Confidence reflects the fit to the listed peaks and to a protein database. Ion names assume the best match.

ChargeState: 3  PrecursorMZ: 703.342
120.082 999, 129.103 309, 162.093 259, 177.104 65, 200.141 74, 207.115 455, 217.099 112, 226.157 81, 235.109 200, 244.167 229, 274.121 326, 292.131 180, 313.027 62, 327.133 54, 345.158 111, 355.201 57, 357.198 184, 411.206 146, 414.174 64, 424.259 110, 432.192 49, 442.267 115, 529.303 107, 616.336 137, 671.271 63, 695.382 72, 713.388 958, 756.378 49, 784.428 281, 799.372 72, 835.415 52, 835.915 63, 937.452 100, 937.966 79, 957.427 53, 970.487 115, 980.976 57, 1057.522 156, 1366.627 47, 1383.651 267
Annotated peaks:
120.082	immonium F
129.103	y1-H2O
200.141	int AK
207.115	a2
217.099	b2-H2O
226.157	y2-H2O
235.109	b2
244.167	y2
274.121	b3-H2O
292.131	b3
327.133	int PN(+0.98)N
357.198	y7²⁺
424.259	y4-H2O
442.267	y4
529.303	y5
616.336	y6
695.382	y7-H2O
713.388	y7
756.378	y15²⁺
784.428	y8
835.415	y17²⁺
835.915	y17²⁺ 13C
937.452	b9
970.487	y10
980.976	y20²⁺
1057.522	y11
1366.627	y14-NH3
1383.651	y14
What it could be:
  FSGFSAKPN(+0.98)NSGEAPSSPTPK (toss-up)
  FSGFSAKPNN(+0.98)SGEAPSSPTPK (toss-up)
The fragments leave the site open.
Protein match: DNA ligase 3 (LIG3, P49916) | Location: 226-246

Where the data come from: Species of origin: Homo sapiens. The proteins had been digested by trypsin. MS/MS fragmentation: HCD.